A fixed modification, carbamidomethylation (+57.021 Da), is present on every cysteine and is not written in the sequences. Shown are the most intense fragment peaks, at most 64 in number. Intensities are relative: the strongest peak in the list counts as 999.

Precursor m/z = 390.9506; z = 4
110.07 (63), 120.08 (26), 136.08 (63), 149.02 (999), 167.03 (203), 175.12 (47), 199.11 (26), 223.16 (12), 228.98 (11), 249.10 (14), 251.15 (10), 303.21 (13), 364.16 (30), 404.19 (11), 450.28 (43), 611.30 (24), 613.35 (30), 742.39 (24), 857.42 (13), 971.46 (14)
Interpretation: IPEHINDEYFKR
Conf.: 0.99
Modified residues: none; Mass error: +0.0 ppm; Share of listed intensity explained: 23%; Bonds covered: 8 of 11; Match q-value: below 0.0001; Taxon: Caenorhabditis elegans; Neutral mass: 1559.773 Da; Stretches of unproven order: I1-E3, H4-I5
Fragment annotation:
m/z 175.12: y1
m/z 303.21: y2
m/z 450.28: y3
m/z 613.35: y4
m/z 742.39: y5
m/z 857.42: y6
m/z 971.46: y7
m/z 611.30: y9++
m/z 364.16: internal PEH
m/z 110.07: immonium H
m/z 120.08: immonium F
m/z 136.08: immonium Y

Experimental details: Species sampled: Caenorhabditis elegans. Recorded for this sample: material: whole animals, neuronal proteins labelled by TurboID; genotype: pan-neuronal pkc-1(A160E) gain of function; pan-neuronal TurboID; time: young adult; extract: streptavidin-enriched proteins, total peptides. Digestion protease: trypsin. Fragment spectra were generated by HCD and measured on Q Exactive HF.